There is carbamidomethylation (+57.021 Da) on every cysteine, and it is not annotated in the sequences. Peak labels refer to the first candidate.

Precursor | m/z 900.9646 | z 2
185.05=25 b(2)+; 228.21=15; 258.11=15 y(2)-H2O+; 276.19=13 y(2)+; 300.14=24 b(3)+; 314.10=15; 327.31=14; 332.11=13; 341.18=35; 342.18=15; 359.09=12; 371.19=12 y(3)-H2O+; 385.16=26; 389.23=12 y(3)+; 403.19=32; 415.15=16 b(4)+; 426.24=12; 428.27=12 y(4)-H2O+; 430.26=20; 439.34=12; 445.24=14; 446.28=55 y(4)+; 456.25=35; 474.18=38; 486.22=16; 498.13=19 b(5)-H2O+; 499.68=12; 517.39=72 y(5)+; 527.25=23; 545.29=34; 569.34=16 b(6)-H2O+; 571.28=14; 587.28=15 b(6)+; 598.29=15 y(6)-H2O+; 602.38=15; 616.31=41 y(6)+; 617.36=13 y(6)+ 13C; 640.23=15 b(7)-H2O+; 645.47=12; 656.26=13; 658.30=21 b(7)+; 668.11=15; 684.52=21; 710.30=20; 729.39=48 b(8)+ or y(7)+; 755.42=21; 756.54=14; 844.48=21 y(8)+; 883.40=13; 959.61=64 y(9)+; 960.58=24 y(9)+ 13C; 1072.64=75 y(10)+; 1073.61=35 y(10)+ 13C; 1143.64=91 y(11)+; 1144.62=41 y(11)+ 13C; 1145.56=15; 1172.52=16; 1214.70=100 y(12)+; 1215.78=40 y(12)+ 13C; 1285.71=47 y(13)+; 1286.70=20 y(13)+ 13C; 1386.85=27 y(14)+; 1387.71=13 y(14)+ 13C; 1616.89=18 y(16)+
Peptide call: IADDTAAALDDIVAGIEK [firm]
PTMs: none | Theoretical neutral mass: 1799.9153 Da | Precursor error: -0.3 ppm | Bonds covered: 14 of 17 | Stretches of unproven order: I1-A2, D11-I12, E17-K18

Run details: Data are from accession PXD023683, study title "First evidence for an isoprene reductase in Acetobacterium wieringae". Recorded for this sample: organism: enrichment culture (Acetobacterium wieringae and Comamonas sp.); material: cells; medium: H2/bicarbonate minimal medium; treatment: isoprene; time: 10 days. Proteolysis was carried out with trypsin. MS2 spectra: HCD, acquired on Orbitrap Fusion Lumos. Fragments were measured at unit resolution, so match them within 0.5 m/z.